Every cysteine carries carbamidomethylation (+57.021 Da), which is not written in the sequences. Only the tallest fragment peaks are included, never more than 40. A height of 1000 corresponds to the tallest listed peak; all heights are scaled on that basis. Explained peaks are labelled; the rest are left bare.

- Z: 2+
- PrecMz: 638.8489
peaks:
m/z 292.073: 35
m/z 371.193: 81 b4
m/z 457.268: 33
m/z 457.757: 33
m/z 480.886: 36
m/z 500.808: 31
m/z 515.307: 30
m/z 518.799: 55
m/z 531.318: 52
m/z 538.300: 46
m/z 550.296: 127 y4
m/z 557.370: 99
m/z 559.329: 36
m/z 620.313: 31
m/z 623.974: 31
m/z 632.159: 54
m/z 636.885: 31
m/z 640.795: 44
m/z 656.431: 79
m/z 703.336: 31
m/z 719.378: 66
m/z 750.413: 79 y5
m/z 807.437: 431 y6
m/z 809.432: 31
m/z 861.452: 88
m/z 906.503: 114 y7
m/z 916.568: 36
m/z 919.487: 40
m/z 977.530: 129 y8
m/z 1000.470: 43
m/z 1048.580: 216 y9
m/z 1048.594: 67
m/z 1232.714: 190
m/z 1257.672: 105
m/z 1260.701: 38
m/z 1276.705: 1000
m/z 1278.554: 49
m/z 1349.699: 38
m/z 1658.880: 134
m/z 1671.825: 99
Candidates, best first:
* VEAAVGK[Lactyl]DLFR, 90%
Molecular formula: C57H93N15O18
Precursor mass error: +0.7 ppm
Explained intensity: 30%
Backbone bonds with an ion: 6 of 10
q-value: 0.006
From protein: Glutathione S-transferase theta-1 (Gstt1, Q64471)
Residues: 198-208
Neutral mass: 1275.683 Da

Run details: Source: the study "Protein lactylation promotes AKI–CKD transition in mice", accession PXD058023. The sample was prepared from Mus musculus. Conditions of this sample: material: kidney. The peptides result from digestion with trypsin. Data were collected on timsTOF Pro. Where isotope peaks gave a fragment's charge, it was converted to its singly charged m/z.